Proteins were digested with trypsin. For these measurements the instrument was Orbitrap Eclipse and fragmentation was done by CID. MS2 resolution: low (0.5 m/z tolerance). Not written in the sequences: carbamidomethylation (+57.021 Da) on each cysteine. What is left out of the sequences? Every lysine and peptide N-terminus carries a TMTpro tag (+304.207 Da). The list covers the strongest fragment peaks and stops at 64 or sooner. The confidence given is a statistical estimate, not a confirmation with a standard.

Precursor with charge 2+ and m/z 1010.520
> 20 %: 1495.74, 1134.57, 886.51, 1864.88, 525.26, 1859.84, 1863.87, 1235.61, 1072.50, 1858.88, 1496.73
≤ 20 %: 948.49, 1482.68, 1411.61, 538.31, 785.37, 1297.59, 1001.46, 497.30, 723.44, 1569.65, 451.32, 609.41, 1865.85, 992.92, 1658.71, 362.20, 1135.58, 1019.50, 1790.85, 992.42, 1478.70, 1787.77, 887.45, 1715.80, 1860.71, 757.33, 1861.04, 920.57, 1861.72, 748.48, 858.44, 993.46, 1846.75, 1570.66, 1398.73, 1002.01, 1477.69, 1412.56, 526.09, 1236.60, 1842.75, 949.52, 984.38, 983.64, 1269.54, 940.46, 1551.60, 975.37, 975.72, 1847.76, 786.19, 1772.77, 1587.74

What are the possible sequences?
GYPYYADYNASK (near certain)

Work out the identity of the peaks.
{"451.32": "y1 +K", "538.31": "y2 +S", "609.41": "y3 +A", "723.44": "y4 +N", "886.51": "y5 +Y", "1072.50": "y7 +AD", "1235.61": "y8 +Y", "1398.73": "y9 +Y", "1495.74": "y10 +P", "748.48": "y10++", "1658.71": "y11 +Y", "362.20": "b1 +G", "525.26": "b2 +Y", "785.37": "b4 +PY", "948.49": "b5 +Y", "1019.50": "b6 +A", "1134.57": "b7 +D", "1297.59": "b8 +Y", "1411.61": "b9 +N", "1482.68": "b10 +A", "1569.65": "b11 +S", "983.64": "y6-H2O", "1477.69": "y10-H2O", "1478.70": "y10-NH3", "1551.60": "b11-H2O", "497.30": "a2", "757.33": "a4", "920.57": "a5", "1269.54": "a8", "526.09": "b2 iso1", "786.19": "b4 iso1", "887.45": "y5 iso1", "949.52": "b5 iso1", "1135.58": "b7 iso1", "1236.60": "y8 iso1", "1412.56": "b9 iso1", "1496.73": "y10 iso1", "1570.66": "b11 iso1"}

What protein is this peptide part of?
Dehydrogenases with different specificities (Related to short-chain alcohol dehydrogenases) (KY5_0485c, A0A291Q1V3), residues 135 to 146.

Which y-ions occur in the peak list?
y1, y2, y3, y4, y5, y7, y8, y9, y10 and y11.